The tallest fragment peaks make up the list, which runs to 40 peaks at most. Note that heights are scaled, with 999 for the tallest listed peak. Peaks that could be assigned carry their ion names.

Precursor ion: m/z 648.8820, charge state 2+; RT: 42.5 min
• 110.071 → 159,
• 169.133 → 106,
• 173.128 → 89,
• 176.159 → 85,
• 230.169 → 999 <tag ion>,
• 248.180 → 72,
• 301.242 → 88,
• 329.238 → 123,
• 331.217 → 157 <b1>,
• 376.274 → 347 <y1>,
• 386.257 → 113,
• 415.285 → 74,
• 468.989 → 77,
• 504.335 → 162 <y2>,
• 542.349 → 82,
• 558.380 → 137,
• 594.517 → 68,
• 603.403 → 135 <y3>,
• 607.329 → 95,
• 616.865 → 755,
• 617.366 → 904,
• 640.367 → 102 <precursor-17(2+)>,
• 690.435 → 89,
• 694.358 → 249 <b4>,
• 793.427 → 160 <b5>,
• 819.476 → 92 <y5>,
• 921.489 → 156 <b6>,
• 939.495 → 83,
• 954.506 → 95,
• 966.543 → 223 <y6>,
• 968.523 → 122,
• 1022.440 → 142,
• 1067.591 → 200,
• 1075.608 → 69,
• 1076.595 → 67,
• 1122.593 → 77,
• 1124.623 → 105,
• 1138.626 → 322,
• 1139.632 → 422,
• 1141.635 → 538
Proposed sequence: [+229.1629]-TFSEVQK[+229.1629] [95%]
PTMs: a TMT 6/10/11-plex tag on the N-terminus and a TMT 6/10/11-plex tag on K7
Elemental formula: C53[13C]8H99N11[15N]2O17
Intensity explained: 34%
Cleavages seen: 5 of 6
From protein: Mitochondrial poly(A) polymerase (MTPAP, A0ABI7XKH5)
Protein positions: 61-67
Order not fixed by the main ion series: S3-E4

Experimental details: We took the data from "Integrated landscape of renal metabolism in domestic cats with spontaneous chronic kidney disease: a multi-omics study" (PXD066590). The sample under study is from Felis catus. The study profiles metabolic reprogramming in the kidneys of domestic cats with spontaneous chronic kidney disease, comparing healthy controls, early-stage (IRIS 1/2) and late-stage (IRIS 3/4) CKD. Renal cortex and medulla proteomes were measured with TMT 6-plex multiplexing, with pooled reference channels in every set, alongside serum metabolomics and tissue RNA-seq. Conditions of this sample: material: kidney cortex. The enzyme used for digestion was trypsin. Acquisition was done on Orbitrap Fusion Lumos.